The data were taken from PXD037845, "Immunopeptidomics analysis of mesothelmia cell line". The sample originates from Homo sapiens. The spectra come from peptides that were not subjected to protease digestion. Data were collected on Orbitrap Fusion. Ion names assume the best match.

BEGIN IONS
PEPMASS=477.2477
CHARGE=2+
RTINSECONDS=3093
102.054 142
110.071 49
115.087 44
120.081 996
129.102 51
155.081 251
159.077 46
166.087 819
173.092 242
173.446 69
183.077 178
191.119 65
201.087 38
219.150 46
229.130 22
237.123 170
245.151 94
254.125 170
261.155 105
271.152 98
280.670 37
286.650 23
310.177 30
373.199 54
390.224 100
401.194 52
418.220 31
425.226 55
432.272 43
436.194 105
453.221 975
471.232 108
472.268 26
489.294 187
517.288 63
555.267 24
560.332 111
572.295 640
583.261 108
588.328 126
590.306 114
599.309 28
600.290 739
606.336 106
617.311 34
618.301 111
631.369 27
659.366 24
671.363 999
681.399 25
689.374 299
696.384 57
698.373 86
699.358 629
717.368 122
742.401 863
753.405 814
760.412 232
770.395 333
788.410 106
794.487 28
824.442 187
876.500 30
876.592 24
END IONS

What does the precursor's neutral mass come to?
952.481 Da. Working: subtract the proton mass 1.00728 from the m/z, then multiply by 2.

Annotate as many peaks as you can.
166.087 -> y1, 237.123 -> y2, 696.384 -> y6, 753.405 -> y7, 824.442 -> y8, 201.087 -> b2, 471.232 -> b5, 618.301 -> b6, 717.368 -> b7, 788.410 -> b8, 183.077 -> b2-H2O, 453.221 -> b5-H2O, 600.290 -> b6-H2O, 699.358 -> b7-H2O, 770.395 -> b8-H2O, 102.054 -> a1, 173.092 -> a2, 590.306 -> a6, 689.374 -> a7, 760.412 -> a8, 271.152 -> internal GGR, 418.220 -> internal GGRF, 120.081 -> imm F

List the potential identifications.
EAGGRFVAF (99%)

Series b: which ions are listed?
b2, b5, b6, b7 and b8.

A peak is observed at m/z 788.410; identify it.
It is b8 at m/z 788.410: the first 8 residues (EAGGRFVA), charge 1+.

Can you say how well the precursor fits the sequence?
m/z calculated: 477.2456. Resulting error: +4.4 ppm.